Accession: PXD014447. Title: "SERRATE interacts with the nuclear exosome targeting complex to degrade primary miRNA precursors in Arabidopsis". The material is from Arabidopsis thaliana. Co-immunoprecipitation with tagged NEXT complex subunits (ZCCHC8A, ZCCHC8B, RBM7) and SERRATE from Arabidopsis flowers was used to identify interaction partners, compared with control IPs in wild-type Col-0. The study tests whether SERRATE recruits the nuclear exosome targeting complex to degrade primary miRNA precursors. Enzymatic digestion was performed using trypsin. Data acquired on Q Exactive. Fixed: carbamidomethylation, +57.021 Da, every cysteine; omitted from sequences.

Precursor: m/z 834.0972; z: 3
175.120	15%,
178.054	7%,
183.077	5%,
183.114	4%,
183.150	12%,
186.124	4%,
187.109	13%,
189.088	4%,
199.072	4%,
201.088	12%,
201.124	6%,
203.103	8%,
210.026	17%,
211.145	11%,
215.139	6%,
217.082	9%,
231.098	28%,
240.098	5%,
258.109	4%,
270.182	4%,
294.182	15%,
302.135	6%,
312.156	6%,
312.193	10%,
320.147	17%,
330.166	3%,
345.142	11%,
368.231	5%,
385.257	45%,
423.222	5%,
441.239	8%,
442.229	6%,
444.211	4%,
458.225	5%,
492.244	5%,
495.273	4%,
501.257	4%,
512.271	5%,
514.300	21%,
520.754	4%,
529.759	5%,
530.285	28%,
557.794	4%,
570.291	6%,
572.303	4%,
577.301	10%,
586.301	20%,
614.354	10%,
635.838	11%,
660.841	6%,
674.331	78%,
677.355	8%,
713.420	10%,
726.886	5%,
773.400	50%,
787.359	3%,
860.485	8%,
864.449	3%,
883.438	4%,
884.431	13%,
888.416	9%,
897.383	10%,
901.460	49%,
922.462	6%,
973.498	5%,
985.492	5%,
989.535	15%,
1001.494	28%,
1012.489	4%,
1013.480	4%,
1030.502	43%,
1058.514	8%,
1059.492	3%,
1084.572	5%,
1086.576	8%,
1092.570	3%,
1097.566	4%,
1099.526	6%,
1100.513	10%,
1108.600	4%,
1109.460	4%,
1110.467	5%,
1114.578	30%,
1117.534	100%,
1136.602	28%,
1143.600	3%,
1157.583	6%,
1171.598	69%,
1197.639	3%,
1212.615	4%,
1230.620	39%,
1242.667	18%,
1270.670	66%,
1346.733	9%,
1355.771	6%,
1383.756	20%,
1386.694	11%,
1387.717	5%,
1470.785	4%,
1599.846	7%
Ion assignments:
m/z 175.120: y1
m/z 183.114: internal LS-H2O
m/z 183.150: internal PI-CO
m/z 187.109: b2
m/z 189.088: internal SE-CO
m/z 199.072: internal SE-H2O
m/z 201.124: internal LS
m/z 203.103: internal ET-CO
m/z 211.145: internal PI
m/z 217.082: internal SE
m/z 231.098: internal ET
m/z 240.098: internal EQ-H2O
m/z 258.109: internal EQ
m/z 270.182: internal LGV
m/z 312.156: internal LSE-H2O
m/z 330.166: internal LSE
m/z 345.142: internal SEQ
m/z 368.231: y3-NH3
m/z 385.257: y3
m/z 442.229: y7-H2O^2+
m/z 444.211: internal SEQV
m/z 458.225: internal LSEQ
m/z 492.244: b9-H2O^2+
m/z 514.300: y4
m/z 557.794: b10^2+
m/z 577.301: b11-H2O^2+
m/z 586.301: b11^2+
m/z 635.838: b12^2+
m/z 674.331: y5
m/z 726.886: b14-H2O^2+
m/z 773.400: y6
m/z 787.359: b7
m/z 864.449: b16^2+
m/z 884.431: y7-NH3
m/z 888.416: b8
m/z 901.460: y7
m/z 973.498: a9
m/z 985.492: b18-NH3^2+
m/z 1001.494: b9
m/z 1012.489: y8-H2O
m/z 1013.480: y8-NH3
m/z 1030.502: y8
m/z 1058.514: b19^2+
m/z 1086.576: a10
m/z 1099.526: y9-H2O
m/z 1100.513: y9-NH3
m/z 1114.578: b10
m/z 1117.534: y9
m/z 1143.600: a11
m/z 1157.583: y20^2+
m/z 1171.598: b11
m/z 1212.615: y10-H2O
m/z 1230.620: y10
m/z 1242.667: a12
m/z 1270.670: b12
m/z 1383.756: b13
m/z 1470.785: b14
Ranked matches: {"SVEGERETLLGVLSEQVCEPIR": "99%"}
Modified residues: only the fixed ones
Calculated monoisotopic mass: 2499.2639 Da
Explained intensity: 74%
Cleavages seen: 15 of 21
Precursor neutral mass: 2499.270 Da
Order not fixed by the main ion series: S1-V2, E3-E7, P20-I21
Apparently also in the isolation window: LTGKDVVFEFPITEA, 2+, precursor 833.44. Ions: b2 215.139, y3 320.147, y5 530.285, b6 614.354, y6 677.355, b7 713.420, b9 989.535, b10 1136.602, b12 1346.733